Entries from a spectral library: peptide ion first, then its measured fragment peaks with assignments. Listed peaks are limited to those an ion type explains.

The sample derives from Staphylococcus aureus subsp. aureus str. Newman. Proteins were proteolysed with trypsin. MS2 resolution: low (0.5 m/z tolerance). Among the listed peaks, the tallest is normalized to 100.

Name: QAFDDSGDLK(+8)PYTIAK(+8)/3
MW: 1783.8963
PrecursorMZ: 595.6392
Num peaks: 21
330.26 5 b3-NH3
350.74 4 y6^2+
444.29 7 b4-H2O
445.21 8 b4-NH3
475.33 40 y8^2+ or b9^2+
529.27 69 y14^3+
559.30 25 b5-H2O
561.37 12 y10^2+
586.33 9 y5-NH3
604.85 56 y11^2+
662.39 74 y12^2+
700.52 75 y6
701.56 6 y6 isotope
710.96 12 y13-H2O^2+
719.93 100 y13^2+
771.53 5 b14-H2O^2+
793.38 64 y14^2+
807.05 5 b15-H2O^2+
829.22 5 y15^2+
931.48 26 b9-H2O or y8-H2O
949.78 2 y8
Conf.: 99%

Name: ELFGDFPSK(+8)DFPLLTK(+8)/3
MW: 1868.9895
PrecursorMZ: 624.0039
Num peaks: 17
215.17 3 a2
239.13 3 y2-NH3
290.25 3 y5^2+
363.87 5 y6^2+
372.33 7 b3-H2O
429.35 5 b4-H2O
489.58 7 y8^2+
543.38 71 y14^3+
579.45 15 y5
581.52 16 y10^2+
654.94 28 y11^2+
712.52 17 y12^2+
741.08 100 y13^2+
814.47 45 y14^2+
875.37 4 b8-H2O
1126.62 9 b10-H2O
1127.67 1 b10-H2O isotope
Conf.: 99%

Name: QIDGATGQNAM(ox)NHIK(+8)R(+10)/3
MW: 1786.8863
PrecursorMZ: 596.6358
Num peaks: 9
397.26 15 b4-NH3
468.25 10 b5-NH3
516.38 13 y14^3+
569.22 100 b6-NH3
652.49 64 y11^2+
687.74 13 y12^2+
716.50 22 y13^2+
774.01 80 y14^2+
793.39 12 b15-H2O^2+
Conf.: 85%
Runners-up: QIDGATGQNAMNH(ox)IK(+8)R(+10) (15%)